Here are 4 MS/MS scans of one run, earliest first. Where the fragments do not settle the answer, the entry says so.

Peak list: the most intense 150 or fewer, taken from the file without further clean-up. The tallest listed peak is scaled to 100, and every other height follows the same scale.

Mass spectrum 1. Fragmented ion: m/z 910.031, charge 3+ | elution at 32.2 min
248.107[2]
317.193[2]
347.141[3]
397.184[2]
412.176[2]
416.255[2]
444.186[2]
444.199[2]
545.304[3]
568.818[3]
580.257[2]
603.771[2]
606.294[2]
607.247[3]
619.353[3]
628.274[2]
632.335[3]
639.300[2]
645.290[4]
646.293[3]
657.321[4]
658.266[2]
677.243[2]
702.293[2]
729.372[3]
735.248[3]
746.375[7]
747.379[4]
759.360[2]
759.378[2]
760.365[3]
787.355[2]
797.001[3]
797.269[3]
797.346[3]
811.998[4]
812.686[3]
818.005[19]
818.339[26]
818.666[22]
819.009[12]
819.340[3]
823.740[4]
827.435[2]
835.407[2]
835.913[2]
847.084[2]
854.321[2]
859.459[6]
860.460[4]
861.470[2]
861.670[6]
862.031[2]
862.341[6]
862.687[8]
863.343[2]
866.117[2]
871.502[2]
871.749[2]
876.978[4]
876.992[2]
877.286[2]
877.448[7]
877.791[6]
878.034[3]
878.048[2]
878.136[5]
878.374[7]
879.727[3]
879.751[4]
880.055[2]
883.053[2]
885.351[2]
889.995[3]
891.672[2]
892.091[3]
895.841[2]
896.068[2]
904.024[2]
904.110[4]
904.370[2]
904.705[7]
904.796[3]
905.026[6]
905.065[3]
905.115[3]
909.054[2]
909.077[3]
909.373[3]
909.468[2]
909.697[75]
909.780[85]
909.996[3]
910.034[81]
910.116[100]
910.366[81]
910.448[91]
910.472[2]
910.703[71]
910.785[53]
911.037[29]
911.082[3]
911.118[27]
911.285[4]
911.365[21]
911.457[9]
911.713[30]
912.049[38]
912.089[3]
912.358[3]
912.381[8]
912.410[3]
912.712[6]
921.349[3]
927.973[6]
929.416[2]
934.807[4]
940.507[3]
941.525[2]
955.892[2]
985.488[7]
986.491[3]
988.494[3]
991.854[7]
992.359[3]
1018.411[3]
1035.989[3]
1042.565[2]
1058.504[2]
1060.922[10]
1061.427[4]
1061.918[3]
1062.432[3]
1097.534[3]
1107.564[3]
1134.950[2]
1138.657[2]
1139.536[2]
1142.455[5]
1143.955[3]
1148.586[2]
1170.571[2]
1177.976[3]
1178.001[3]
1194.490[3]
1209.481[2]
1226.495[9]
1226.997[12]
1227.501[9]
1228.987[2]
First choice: GSMPAYS[+79.9663]GNN[+0.9840]M[+15.9949]DKSDSELNSEVAAR via the M+1 peak
Confidence: 0.50
Alternatives: GSMPAYS[+79.9663]GN[+0.9840]NM[+15.9949]DKSDSELNSEVAAR via the M+1 peak, probability 0.40
Neutral mass: 2727.071 Da (M+1 peak)
Ion assignments, assuming the first: [(248.107, "a3"), (317.193, "y3"), (416.255, "y4"), (444.186, "b5"), (545.304, "y5"), (607.247, "b6"), (632.335, "y6"), (639.300, "y12++"), (746.375, "y7"), (747.379, "y7 isotope"), (818.005, "y22+++"), (818.339, "y22+++ isotope"), (818.666, "y22+++ 2nd isotope"), (859.459, "y8"), (860.460, "y8 isotope"), (861.470, "y8 2nd isotope"), (904.024, "prec-NH3+++"), (909.697, "prec+++"), (910.034, "prec+++ isotope"), (910.366, "prec+++ 2nd isotope"), (910.703, "prec+++ 3rd isotope"), (934.807, "b17++"), (988.494, "y9"), (1058.504, "y10-NH3"), (1060.922, "y19++"), (1061.427, "y19++ isotope"), (1142.455, "y20++"), (1177.976, "y21++"), (1194.490, "y22-CH4SO++"), (1226.495, "y22++"), (1226.997, "y22++ isotope"), (1227.501, "y22++ 2nd isotope")]

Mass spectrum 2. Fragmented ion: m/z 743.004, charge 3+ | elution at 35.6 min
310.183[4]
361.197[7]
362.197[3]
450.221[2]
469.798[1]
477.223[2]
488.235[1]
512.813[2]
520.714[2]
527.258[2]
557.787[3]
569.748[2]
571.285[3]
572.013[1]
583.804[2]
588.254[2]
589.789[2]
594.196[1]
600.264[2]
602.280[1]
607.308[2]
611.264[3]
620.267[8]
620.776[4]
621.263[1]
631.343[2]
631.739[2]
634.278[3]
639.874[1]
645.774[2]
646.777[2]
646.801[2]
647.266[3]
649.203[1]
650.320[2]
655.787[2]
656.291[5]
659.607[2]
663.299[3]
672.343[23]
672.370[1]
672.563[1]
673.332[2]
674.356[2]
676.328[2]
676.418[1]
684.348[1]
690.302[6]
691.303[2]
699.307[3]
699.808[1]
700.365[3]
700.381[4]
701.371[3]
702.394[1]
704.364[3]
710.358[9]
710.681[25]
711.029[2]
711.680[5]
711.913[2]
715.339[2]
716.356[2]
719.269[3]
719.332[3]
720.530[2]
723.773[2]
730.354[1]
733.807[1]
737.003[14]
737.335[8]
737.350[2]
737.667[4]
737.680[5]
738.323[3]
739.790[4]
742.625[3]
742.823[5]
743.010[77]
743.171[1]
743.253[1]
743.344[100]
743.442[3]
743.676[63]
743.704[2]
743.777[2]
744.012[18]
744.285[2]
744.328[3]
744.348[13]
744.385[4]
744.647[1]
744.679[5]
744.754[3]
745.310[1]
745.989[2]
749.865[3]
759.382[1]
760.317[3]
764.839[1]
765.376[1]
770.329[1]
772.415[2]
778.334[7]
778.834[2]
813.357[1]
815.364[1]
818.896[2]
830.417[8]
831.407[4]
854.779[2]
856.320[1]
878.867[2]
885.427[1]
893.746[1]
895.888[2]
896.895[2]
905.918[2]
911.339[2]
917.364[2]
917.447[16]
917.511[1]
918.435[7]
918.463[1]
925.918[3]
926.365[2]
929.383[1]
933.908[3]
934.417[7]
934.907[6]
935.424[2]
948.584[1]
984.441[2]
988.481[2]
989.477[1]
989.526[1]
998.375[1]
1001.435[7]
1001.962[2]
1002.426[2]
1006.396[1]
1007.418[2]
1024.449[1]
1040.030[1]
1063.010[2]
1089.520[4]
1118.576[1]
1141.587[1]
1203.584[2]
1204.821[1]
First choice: PKPNPPS[+79.9663]PENTASSAPVDWR
Confidence: 0.99
Alternatives: nothing close
Chemical formula: C94H144N27O34P | Monoisotopic mass: 2226.0107 Da | Neutral mass: 2225.990 Da | Order not fixed by the main ion series: P1-K2, P3-N4, P8-E9, S14-A15, P16-D18, W19-R20
Ion assignments: [(361.197, "y2"), (362.197, "y2 isotope"), (450.221, "y8-H2O++"), (569.748, "b10++"), (571.285, "b11-H3PO4++"), (600.264, "int. PENTAS"), (602.280, "y11++"), (611.264, "b11-H2O++"), (620.267, "b11++"), (631.343, "b6"), (646.777, "b12-H2O++"), (647.266, "b12-NH3++"), (650.320, "b13-H3PO4++"), (655.787, "b12++"), (672.343, "y5"), (690.302, "b13-H2O++"), (699.307, "b13++"), (699.808, "b13++ isotope"), (700.381, "b7-H3PO4"), (710.358, "prec-H3PO4+++"), (715.339, "y13++"), (733.807, "b14-H2O++"), (737.003, "prec-H2O+++"), (737.335, "prec-H2O+++ isotope"), (737.667, "prec-H2O+++ 2nd isotope"), (743.010, "prec+++"), (743.344, "prec+++ isotope"), (743.676, "prec+++ 2nd isotope"), (744.012, "prec+++ 3rd isotope"), (778.334, "b15++"), (778.834, "b15++ isotope"), (830.417, "y7"), (895.888, "y16++"), (917.447, "y8"), (933.908, "b18++"), (988.481, "y9"), (989.477, "y9 isotope"), (1001.435, "y18++"), (1007.418, "b9-NH3"), (1024.449, "b9"), (1089.520, "y10"), (1203.584, "y11")]

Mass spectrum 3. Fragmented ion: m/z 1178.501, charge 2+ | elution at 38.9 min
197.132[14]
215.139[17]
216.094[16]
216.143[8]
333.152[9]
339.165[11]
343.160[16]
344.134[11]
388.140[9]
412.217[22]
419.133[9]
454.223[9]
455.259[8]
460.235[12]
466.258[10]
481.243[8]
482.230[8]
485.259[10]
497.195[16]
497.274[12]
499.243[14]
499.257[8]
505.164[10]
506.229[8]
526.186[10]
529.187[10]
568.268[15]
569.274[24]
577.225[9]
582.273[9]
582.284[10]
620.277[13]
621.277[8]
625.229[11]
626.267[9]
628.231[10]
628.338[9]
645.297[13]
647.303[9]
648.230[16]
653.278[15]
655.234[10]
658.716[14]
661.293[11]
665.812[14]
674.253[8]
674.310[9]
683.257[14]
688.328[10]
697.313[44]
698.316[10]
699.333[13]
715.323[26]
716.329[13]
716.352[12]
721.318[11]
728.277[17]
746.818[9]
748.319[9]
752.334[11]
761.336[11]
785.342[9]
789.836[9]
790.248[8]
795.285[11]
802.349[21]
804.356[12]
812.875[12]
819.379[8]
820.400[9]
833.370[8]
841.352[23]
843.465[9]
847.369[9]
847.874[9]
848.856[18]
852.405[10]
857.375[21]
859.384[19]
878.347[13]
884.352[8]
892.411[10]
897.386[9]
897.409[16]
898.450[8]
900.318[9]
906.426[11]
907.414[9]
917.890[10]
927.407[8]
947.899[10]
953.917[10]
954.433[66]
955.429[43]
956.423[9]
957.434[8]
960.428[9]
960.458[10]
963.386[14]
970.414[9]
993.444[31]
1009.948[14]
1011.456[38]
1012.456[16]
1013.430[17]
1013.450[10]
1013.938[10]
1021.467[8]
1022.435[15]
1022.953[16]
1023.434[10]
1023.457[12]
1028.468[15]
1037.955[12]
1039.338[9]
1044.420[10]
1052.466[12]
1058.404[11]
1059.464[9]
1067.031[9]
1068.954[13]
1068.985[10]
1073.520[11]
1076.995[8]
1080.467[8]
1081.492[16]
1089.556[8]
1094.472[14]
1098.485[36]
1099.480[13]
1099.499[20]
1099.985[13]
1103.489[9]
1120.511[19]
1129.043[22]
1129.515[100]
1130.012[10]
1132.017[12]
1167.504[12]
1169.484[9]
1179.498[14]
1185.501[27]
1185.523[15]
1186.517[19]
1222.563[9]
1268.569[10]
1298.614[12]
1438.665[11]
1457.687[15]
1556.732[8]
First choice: TLS[+79.9663]QSSESGTLSSGPPGHTMEVS
Confidence: 0.35
Alternatives: TLSQS[+79.9663]SESGTLSSGPPGHTMEVS, probability 0.30; TLSQSS[+79.9663]ESGTLSSGPPGHTMEVS, probability 0.15; TLSQSSES[+79.9663]GTLSSGPPGHTMEVS, probability 0.15
The site of the modification is ambiguous.
Neutral mass: 2354.987 Da
Ion assignments, assuming the first: [(197.132, "b2-H2O"), (215.139, "b2"), (339.165, "int. SGPP"), (412.217, "b4-H3PO4"), (499.243, "b5-H3PO4"), (621.277, "int. PPGHTM"), (715.323, "b7-H3PO4"), (716.329, "b7-H3PO4 isotope"), (795.285, "b7-H2O"), (802.349, "b8-H3PO4"), (857.375, "y8"), (859.384, "b9-H3PO4"), (897.409, "b19-H3PO4++"), (954.433, "y9"), (955.429, "y9 isotope"), (960.428, "b10-H3PO4"), (993.444, "y10-H2O"), (1011.456, "y10"), (1012.456, "y10 isotope"), (1022.435, "y21-H3PO4++"), (1058.404, "b10"), (1073.520, "b11-H3PO4"), (1076.995, "b22-H3PO4++"), (1080.467, "y11-H2O"), (1098.485, "y11"), (1099.480, "y11 isotope"), (1129.515, "prec-H3PO4++"), (1130.012, "prec-H3PO4++ isotope"), (1167.504, "y12-H2O"), (1169.484, "prec-H2O++"), (1185.523, "y12"), (1186.517, "y12 isotope"), (1298.614, "y13"), (1438.665, "y15-H2O")]

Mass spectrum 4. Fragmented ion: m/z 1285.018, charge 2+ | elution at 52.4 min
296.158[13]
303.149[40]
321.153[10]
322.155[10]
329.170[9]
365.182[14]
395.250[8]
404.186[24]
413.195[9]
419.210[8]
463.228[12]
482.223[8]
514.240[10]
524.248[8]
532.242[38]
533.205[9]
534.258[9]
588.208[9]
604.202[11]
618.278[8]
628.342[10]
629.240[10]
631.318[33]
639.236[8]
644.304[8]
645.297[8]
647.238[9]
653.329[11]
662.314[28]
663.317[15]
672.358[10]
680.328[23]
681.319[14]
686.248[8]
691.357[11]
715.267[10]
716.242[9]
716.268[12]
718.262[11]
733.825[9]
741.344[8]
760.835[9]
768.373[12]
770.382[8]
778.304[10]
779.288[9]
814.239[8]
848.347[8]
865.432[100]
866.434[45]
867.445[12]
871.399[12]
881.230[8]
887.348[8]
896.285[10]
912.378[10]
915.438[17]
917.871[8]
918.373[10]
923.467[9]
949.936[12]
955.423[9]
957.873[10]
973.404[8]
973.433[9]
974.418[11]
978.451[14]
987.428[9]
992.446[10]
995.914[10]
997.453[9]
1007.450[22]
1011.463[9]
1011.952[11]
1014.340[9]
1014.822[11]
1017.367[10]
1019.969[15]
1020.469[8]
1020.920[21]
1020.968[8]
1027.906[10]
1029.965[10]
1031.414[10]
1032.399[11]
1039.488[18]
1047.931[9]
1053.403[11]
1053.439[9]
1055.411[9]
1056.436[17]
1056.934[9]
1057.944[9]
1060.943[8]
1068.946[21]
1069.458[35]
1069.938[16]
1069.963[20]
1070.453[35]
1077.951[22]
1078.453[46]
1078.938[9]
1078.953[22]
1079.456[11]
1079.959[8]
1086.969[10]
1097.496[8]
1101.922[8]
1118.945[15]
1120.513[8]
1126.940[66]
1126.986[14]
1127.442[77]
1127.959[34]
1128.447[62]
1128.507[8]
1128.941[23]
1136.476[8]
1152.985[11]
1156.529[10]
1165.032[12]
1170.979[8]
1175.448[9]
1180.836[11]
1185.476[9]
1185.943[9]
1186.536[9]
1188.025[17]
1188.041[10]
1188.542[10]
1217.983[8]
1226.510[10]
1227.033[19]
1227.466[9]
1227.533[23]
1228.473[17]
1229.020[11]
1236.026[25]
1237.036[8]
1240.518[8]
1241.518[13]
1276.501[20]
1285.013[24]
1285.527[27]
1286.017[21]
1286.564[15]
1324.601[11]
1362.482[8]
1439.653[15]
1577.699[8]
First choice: LSDPPTS[+79.9663]PSS[+79.9663]PSQMMPHVQTHF via the M+1 peak
Confidence: 0.60
Alternatives: LSDPPTS[+79.9663]PS[+79.9663]SPSQMMPHVQTHF via the M+1 peak, probability 0.15; LSDPPTSPS[+79.9663]S[+79.9663]PSQMMPHVQTHF via the M+1 peak, probability 0.10; LSDPPT[+79.9663]SPSS[+79.9663]PSQMMPHVQTHF via the M+1 peak, probability 0.05
The site of the modification is ambiguous.
Neutral mass: 2568.021 Da (M+1 peak)
Ion assignments, assuming the first: [(296.158, "int. PPT"), (303.149, "y2"), (404.186, "y3"), (413.195, "b4"), (514.240, "y4-H2O"), (532.242, "y4"), (631.318, "y5"), (647.238, "int. PPTS[+79.9663]PS"), (680.328, "b7-H3PO4"), (768.373, "y6"), (778.304, "b7"), (865.432, "y7"), (866.434, "y7 isotope"), (867.445, "y7 2nd isotope"), (887.348, "y15-NH3++"), (978.451, "y8-H2O"), (1031.414, "b10-H3PO4"), (1077.951, "y19-H3PO4++"), (1078.453, "y19-H3PO4++ isotope"), (1078.953, "y19-H3PO4++ 2nd isotope"), (1079.456, "y19-H3PO4++ 3rd isotope"), (1126.940, "y19++"), (1127.442, "y19++ isotope"), (1152.985, "b21-H3PO4++"), (1175.448, "y20-H2O++"), (1324.601, "y11-H2O"), (1439.653, "y12")]

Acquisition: The sample material stems from Homo sapiens. Protease: trypsin. Instrument = autoflex.